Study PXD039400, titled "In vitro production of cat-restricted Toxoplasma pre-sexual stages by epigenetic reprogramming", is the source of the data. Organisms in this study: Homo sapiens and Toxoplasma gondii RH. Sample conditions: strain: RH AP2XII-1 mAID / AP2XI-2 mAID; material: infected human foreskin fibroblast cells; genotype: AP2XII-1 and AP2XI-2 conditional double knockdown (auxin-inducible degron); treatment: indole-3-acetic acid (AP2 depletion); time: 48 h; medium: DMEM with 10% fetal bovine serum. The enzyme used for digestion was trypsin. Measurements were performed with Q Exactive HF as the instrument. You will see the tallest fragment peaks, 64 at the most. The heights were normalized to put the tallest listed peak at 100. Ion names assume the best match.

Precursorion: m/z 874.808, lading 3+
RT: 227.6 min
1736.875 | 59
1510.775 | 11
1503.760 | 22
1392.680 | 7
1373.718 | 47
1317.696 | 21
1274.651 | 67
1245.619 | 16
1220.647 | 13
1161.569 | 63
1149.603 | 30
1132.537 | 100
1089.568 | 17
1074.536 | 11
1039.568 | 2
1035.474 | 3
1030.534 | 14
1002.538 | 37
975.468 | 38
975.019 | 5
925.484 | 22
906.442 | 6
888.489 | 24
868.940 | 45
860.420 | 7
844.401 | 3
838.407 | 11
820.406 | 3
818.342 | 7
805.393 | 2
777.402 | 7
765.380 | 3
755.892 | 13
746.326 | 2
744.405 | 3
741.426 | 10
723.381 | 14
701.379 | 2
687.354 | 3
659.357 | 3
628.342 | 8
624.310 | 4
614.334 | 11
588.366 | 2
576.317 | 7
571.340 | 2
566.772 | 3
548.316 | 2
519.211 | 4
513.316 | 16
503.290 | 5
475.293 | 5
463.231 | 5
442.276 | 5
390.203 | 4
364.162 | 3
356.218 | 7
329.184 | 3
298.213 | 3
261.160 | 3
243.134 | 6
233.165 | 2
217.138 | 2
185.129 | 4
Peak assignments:
624.310: y5
723.381: y6 +V
838.407: y7 +D
975.468: y8 +H
1074.536: y9 +V
1161.569: y10 +S
1274.651: y11 +I
1373.718: y12 +V
1510.775: y13 +H
755.892: y13^2
1736.875: y15 +PE
868.940: y15^2
925.484: y16^2 +L
975.019: y17^2 +V
1089.568: y19^2 +TQ
185.129: b2 +IA
298.213: b3 +L
860.420: y15-17^2
1030.534: y18-17^2
233.165: internal LF-28
261.160: internal LF
329.184: internal TQV
364.162: internal PEH
463.231: internal PEHV
576.317: internal PEHVI
ID: IALFTQVLPEHVISVHDVANTYR, very high
Modified residues: none
Formula: C120H188N32O34
Monoisotopic mass: 2621.3966 Da
Bonds covered: 15 of 22
Protein: CTP synthase (TGRH88_003260, B9Q379)
Precursor neutral mass: 2621.402 Da
Order not fixed by the main ion series: I1-A2, T5-Q6, P9-E10, A19-R23